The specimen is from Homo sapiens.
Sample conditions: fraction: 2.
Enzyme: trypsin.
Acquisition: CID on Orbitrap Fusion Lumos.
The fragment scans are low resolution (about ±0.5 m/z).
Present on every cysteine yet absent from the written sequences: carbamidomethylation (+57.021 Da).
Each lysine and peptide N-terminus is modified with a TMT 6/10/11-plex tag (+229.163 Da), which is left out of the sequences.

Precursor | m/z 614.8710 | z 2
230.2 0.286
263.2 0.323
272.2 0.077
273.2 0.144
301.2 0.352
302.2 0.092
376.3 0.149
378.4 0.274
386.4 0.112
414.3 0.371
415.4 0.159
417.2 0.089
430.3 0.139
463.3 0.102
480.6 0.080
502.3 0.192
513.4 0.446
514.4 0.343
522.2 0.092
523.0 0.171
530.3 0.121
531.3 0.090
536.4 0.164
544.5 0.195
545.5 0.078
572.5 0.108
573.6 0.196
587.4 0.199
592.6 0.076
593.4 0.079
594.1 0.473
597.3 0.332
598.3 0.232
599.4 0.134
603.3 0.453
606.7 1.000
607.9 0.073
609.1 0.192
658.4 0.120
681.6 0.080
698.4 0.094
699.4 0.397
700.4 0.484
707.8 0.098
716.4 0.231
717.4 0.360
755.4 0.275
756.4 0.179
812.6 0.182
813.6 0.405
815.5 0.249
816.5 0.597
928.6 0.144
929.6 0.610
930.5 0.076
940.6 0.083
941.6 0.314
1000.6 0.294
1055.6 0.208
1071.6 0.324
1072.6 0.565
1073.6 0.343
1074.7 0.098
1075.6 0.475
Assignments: 272.2 [y2-NH3] | 273.2 [a1] | 301.2 [b1] | 386.4 [a2] | 414.3 [b2] | 417.2 [y3] | 513.4 [b3] | 530.3 [y4] | 681.6 [b4-H2O] | 698.4 [y5-H2O] | 699.4 [b4] | 716.4 [y5] | 812.6 [b5] | 815.5 [y6] | 928.6 [y7] | 940.6 [b6]
Sequence: AIVWLQNR
P(correct): 99%
Modified residues: only the fixed ones
Molecular formula: C54[13C]4H94N15[15N]O13
Monoisotopic mass: 1227.7291 Da
Share of listed intensity explained: 21%
Backbone bonds with an ion: 6 of 7
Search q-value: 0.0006
Protein match: E3 ubiquitin-protein ligase HECTD1 (HECTD1, Q9ULT8)
Precursor neutral mass: 1227.727 Da
Order not fixed by the main ion series: N7-R8